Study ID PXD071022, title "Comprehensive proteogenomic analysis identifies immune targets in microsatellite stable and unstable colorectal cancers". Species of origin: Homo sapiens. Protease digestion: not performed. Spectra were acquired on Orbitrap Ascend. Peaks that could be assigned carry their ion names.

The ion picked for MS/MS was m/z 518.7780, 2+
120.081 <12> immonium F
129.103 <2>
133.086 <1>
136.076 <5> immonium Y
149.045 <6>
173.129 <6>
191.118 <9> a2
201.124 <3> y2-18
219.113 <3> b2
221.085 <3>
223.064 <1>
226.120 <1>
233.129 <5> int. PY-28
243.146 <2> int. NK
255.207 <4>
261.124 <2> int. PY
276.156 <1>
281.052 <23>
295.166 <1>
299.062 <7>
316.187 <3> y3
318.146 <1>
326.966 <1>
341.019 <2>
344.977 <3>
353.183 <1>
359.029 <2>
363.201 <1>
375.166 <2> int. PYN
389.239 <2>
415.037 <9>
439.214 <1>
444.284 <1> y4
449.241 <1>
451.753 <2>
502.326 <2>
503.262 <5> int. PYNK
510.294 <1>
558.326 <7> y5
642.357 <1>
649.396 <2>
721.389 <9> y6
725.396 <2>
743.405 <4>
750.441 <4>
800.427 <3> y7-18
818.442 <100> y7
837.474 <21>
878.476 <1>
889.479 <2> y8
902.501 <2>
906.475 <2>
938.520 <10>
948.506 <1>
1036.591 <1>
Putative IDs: {"FAPYNKPSL": "99%"}
Modified residues: none
Chemical formula: C50H73N11O13
Error: +2.4 ppm
Bond coverage: 6 of 8
Protein: Probable E3 ubiquitin-protein ligase DTX2 (DTX2, Q86UW9)
Position in protein: 244-252
Protein's organism: Homo sapiens
Order not shown by the fragments: P7-L9
Probable second peptide in the scan: VTSTFIIEK/2 at m/z 519.30, with 276.156 [y2], 389.239 [y3], 502.326 [y4], 649.396 [y5], 750.441 [y6], 837.474 [y7], 938.520 [y8]